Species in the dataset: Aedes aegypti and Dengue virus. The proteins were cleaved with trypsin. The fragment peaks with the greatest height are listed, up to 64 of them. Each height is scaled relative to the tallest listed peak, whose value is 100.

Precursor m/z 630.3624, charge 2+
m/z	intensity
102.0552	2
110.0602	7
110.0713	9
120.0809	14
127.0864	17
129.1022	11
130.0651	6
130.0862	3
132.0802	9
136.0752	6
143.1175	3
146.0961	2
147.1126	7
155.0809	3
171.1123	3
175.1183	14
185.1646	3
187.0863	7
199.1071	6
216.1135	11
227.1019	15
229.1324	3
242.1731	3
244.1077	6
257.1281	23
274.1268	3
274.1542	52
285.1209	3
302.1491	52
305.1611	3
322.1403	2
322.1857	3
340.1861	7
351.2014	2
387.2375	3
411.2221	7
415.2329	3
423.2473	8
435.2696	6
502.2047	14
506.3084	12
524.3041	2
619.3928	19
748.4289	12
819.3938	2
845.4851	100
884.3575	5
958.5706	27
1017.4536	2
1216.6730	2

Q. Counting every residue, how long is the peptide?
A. The peptide has 10 residues.

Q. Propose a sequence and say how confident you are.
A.
1. (+26.02)-QFLPEIAIFR (prob. 90%)

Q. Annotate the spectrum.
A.
mz,ion
845.4851,y7
274.1542,a2
302.1491,b2
958.5706,y8
619.3928,y5
127.0864,a1
227.1019,internal-PE
175.1183,y1
120.0809,imm(F)
506.3084,y4
748.4289,y6
423.2473,y7++
411.2221,internal-PEIA
340.1861,internal-LPE
199.1071,internal-PE-CO
435.2696,y3
322.1857,y2
305.1611,y2-NH3
285.1209,b2-NH3
387.2375,a3
415.2329,b3
155.0809,b1
524.3041,internal-PEIAI
102.0552,imm(E)

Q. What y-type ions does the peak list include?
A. y1, y2, y3, y4, y5, y6, y7 and y8.

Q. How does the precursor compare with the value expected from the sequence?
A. Against the calculated m/z of 630.3610, the error is +2.3 ppm.

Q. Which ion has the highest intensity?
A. The peak at m/z 845.4851 is the ion y7, which here means the last 7 residues (PEIAIFR), charge 1+.

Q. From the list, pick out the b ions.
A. b1, b2 and b3.